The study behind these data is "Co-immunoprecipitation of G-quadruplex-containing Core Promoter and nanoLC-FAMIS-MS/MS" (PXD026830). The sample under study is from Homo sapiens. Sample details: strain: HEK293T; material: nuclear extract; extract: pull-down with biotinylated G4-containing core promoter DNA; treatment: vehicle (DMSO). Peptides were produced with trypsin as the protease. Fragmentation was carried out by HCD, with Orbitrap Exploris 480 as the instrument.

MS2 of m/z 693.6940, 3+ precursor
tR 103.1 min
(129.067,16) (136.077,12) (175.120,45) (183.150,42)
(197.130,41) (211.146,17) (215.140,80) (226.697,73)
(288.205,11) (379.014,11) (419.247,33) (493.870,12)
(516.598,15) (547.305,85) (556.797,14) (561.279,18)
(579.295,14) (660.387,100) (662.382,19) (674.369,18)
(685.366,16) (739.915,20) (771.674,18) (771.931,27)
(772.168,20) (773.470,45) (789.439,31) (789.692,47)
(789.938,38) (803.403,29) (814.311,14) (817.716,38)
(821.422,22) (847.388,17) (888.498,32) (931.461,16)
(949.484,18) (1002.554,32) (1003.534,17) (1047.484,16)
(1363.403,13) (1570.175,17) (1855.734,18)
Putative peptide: EIAQHLEQQNDLLQMIR (near certain)
Modifications: none | Monoisotopic mass: 2078.0579 Da | Precursor error: +1.1 ppm | Bond coverage: 11 of 16 | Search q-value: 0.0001 | From protein: Nuclear apoptosis-inducing factor 1 (NAIF1, Q69YI7) | Protein positions: 242-258 | Taxon: Homo sapiens | Neutral mass: 2078.060 Da | Order taken from the database: E1-H5, L6-E7
Peak identities: 175.120 = y1 | 215.140 = a2 | 288.205 = y2 | 419.247 = y3 | 547.305 = y4 | 556.797 = y9-H2O++ | 561.279 = b5-H2O | 579.295 = b5 | 660.387 = y5 | 674.369 = b6-H2O | 685.366 = y11-H2O++ | 773.470 = y6 | 803.403 = b7-H2O | 821.422 = b7 | 888.498 = y7 | 931.461 = b8-H2O | 949.484 = b8 | 1002.554 = y8